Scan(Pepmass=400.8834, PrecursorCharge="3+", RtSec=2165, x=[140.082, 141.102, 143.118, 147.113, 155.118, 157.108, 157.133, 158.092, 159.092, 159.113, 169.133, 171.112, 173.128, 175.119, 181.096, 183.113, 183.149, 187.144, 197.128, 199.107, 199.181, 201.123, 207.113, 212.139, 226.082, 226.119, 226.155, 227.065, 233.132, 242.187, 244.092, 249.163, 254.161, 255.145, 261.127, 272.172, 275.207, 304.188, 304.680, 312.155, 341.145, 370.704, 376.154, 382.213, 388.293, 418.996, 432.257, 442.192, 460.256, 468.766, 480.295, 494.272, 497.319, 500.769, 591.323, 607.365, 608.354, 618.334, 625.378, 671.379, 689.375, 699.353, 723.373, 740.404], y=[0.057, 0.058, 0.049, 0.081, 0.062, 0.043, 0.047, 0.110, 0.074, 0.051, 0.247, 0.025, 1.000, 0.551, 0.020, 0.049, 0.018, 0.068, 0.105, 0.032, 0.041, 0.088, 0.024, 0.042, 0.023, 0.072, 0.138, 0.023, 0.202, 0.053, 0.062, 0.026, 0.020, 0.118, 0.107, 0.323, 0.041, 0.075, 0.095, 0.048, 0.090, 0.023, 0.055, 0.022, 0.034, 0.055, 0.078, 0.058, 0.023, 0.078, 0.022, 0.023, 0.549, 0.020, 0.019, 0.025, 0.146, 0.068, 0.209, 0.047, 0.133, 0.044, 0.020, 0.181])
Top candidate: SIM[+15.9949]LDQPKPR
Confidence: high, 99%
Formula: C51H89N15O16S
Calculated monoisotopic mass: 1199.6332 Da
Explained intensity: 69%
Backbone bonds with an ion: 6 of 9
Source protein: Cilia and flagella associated protein 161 (CFAP161, F7ANL2)
Protein positions: 251-260
Measured neutral mass: 1199.628 Da
Residues the ladder does not order: S1-I2, M3-L4, P7-K8
Matched peaks: y1-H2O = 157.108, y1-NH3 = 158.092, a2 = 173.128, y1 = 175.119, b2-H2O = 183.113, b2 = 201.123, int. QP = 226.119, int. PK = 226.155, int. IM[+15.9949]-CO = 233.132, int. DQ = 244.092, y4++ = 249.163, y2-H2O = 254.161, y2-NH3 = 255.145, int. IM[+15.9949] = 261.127, y2 = 272.172, y5-NH3++ = 304.680, int. DQP = 341.145, y6++ = 370.704, int. M[+15.9949]LD = 376.154, y8-CH4SO++ = 468.766, y4-NH3 = 480.295, y4 = 497.319, y8++ = 500.769, y5-NH3 = 608.354, y5 = 625.378, y6-NH3 = 723.373, y6 = 740.404

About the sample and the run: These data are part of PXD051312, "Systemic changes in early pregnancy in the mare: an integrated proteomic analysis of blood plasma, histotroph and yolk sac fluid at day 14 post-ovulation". The sample comes from Equus caballus. enzyme=trypsin. Fragmented using HCD.